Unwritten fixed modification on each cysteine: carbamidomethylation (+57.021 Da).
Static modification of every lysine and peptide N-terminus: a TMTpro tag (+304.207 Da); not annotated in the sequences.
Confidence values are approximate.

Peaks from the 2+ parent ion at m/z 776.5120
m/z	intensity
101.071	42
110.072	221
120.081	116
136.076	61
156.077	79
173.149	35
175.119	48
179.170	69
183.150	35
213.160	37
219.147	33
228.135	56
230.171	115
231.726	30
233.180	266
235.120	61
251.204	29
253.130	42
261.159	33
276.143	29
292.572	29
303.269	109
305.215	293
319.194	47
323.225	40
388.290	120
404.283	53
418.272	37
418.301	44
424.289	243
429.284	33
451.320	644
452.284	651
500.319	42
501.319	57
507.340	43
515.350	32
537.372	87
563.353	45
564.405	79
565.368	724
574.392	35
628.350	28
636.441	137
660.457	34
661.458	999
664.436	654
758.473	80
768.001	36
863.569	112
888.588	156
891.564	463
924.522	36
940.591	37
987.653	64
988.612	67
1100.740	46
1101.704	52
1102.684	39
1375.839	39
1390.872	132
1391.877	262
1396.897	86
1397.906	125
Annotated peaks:
* 451.32 = y1
* 564.41 = y2
* 661.46 = y3
* 888.59 = y5
* 987.65 = y6
* 1100.74 = y7
* 452.28 = b1
* 565.37 = b2
* 664.44 = b3
* 891.56 = b5
* 988.61 = b6
* 1101.70 = b7
* 758.47 = y4-NH3
* 424.29 = a1
* 537.37 = a2
* 636.44 = a3
* 863.57 = a5
* 768.00 = prec-NH3++
* 213.16 = internal LV
* 228.14 = internal LN
* 120.08 = immonium F
* 305.22 = cleaved tag
ID: FLVLNPIK (confidence 98%)
Modifications: only the fixed ones | Formula: C63[13C]14H128N12[15N]4O16 | Error: +3.2 ppm | Bond coverage: 6 of 7 | Precursor neutral mass: 1551.009 Da

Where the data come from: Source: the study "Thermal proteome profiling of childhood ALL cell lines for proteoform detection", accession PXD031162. The biological source of the sample is Homo sapiens. Recorded for this sample: material: cells; health: childhood B cell precursor acute lymphoblastic leukemia; extract: soluble protein after heat treatment; fraction: 55. The protease here was trypsin. Instrument used: Q Exactive HF. Fragmentation used: HCD.